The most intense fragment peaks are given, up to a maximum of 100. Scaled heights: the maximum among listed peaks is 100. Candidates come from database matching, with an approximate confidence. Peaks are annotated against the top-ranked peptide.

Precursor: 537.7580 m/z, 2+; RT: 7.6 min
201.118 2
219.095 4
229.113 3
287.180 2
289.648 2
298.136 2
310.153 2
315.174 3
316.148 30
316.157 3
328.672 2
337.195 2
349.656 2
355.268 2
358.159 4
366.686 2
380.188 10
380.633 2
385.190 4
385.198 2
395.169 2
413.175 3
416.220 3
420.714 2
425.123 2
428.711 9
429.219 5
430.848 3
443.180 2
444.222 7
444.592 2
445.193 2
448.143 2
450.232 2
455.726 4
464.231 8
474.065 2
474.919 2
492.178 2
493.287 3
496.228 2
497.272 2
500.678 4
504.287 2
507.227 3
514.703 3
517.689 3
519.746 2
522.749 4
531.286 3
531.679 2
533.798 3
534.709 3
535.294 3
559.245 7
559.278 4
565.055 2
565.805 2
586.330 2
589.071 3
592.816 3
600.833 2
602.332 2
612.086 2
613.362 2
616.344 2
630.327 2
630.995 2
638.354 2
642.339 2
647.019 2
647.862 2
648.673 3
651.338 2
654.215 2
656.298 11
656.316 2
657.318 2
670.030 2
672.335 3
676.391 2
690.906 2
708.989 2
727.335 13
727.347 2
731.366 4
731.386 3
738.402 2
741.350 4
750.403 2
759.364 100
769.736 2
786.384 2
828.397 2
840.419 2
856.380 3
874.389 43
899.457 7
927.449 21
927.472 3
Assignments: 219.095 is y2, 298.136 is b3-H2O, 316.148 is b3, 380.188 is b7^2, 428.711 is b8^2, 444.222 is SRAE internal, 445.193 is y4, 464.231 is b9^2, 531.286 is a5, 559.278 is b5, 630.327 is b6, 672.335 is y6, 731.366 is a7, 741.350 is b7-H2O, 759.364 is b7, 856.380 is y8-H2O, 874.389 is y8, 899.457 is a9, 927.449 is b9
Likeliest peptide: SLDSRAEPAE (0.99)
Monoisotopic mass: 1073.4989 Da
Share of listed intensity explained: 55%
Bond coverage: 8 of 9
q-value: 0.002
Protein: Corticoliberin (Crh, Q8CIT0)
Position in protein: 116-125
Residues the ladder does not order: S1-L2

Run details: Organism of origin: Mus musculus. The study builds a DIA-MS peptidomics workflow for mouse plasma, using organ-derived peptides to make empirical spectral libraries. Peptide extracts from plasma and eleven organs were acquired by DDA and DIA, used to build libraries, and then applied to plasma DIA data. Sample conditions: material: cerebellum; extract: endogenous peptide extract. Enzyme field: none; sample not digested. Instrument: timsTOF HT.